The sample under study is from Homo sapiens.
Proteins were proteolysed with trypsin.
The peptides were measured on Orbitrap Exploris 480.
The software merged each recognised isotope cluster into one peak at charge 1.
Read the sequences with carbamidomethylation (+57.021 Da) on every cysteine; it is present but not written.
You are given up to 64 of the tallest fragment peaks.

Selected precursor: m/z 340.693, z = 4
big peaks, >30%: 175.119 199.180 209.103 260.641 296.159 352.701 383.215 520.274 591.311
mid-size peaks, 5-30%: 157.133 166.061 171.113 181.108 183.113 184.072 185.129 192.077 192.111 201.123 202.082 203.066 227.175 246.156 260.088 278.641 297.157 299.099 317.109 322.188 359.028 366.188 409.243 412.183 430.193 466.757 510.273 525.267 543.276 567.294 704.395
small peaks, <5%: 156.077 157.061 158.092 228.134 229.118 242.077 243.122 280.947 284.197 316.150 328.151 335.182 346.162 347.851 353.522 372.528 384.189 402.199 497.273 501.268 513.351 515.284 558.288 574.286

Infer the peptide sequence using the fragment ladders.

At charge 4+, a precursor m/z of 340.693 gives a neutral mass of 1358.743 Da.

Take water plus a proton (19.018) as the start and read the y series from the C-terminus:
y1 175.119: +156.101 = R
y2 246.156: +71.037 = A
y3 383.215: +137.059 = H
y4 520.274: +137.059 = H
y5 591.311: +71.037 = A
y6 704.395: +113.084 = L/I
Final y -> MH+: 655.36 = unidentified residues

Stepping through the b ions from the N-terminus, beginning from a proton (1.007):
b2 227.175: +226.168 = a mass that would fit L/I + L/I
b3 284.197: +57.022 = G
b(n) 543.276: +259.079 = unidentified residues

Given the precursor mass, the b ion at 543.276 and the y ion at 704.395 break bonds that are 113.09 apart: L/I

Together the steps give <226.168>G<259.079>LLAHHAR, with each open stretch written as its mass. Read L as L or I.

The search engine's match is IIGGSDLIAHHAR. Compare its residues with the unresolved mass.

226.168 Da is II, whose residues add up to 226.168.
259.079 Da is GSD, whose residues add up to 259.080.
Whole peptide: calculated 1358.742 Da, measured 1358.743.

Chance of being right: 0.99
Assigned peaks:
157.133 → internal IA-CO
158.092 → y1-NH3
171.113 → internal IG
175.119 → y1
181.108 → internal AH-CO
184.072 → internal GGS-H2O
185.129 → internal IA
192.111 → y3²⁺
199.180 → a2
201.123 → internal DL-CO
202.082 → internal GGS
203.066 → internal SD
209.103 → internal AH
227.175 → b2
228.134 → internal IGG
229.118 → internal DL
242.077 → internal GSD-H2O
246.156 → y2
260.088 → internal GSD
260.641 → y4²⁺
284.197 → b3
296.159 → y5²⁺
316.150 → internal SDL
317.109 → internal GGSD
322.188 → internal IAH
346.162 → internal AHH
352.701 → y6²⁺
366.188 → y3-NH3
383.215 → y3
409.243 → y7²⁺
466.757 → y8²⁺
501.268 → y9-H2O²⁺
510.273 → y9²⁺
515.284 → a6
520.274 → y4
525.267 → b6-H2O
543.276 → b6
558.288 → y11-H2O²⁺
567.294 → y11²⁺
574.286 → y5-NH3
591.311 → y5
704.395 → y6